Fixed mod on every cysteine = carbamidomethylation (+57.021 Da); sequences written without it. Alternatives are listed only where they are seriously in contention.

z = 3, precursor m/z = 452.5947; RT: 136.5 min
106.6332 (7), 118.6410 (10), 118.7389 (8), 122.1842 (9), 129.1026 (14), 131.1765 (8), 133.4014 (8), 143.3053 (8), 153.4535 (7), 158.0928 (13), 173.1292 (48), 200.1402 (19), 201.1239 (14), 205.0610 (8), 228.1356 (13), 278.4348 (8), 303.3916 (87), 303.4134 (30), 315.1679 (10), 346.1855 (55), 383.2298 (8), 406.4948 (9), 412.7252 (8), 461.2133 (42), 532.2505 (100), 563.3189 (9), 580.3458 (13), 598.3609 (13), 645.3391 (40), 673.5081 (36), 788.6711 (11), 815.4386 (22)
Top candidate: TVNLLGLLADNGR (near certain)
Mods: none | Error: +4.0 ppm | Intensity explained: 58% | Observed mass: 1354.762 Da | Termini: one end was not made by the enzyme | Order not shown by the fragments: T1-V2, N11-R13
Fragment annotation:
532.2505	y5
346.1855	y3
173.1292	a2
461.2133	y4
645.3391	y6
815.4386	y8
200.1402	internal-NL-CO
201.1239	b2
598.3609	b6
580.3458	b6-H2O
228.1356	internal-NL
158.0928	y1-NH3
315.1679	b3

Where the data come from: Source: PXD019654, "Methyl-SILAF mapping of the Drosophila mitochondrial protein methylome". The sample originates from Drosophila melanogaster. Proteins were cut into peptides with trypsin. Frag. method: HCD.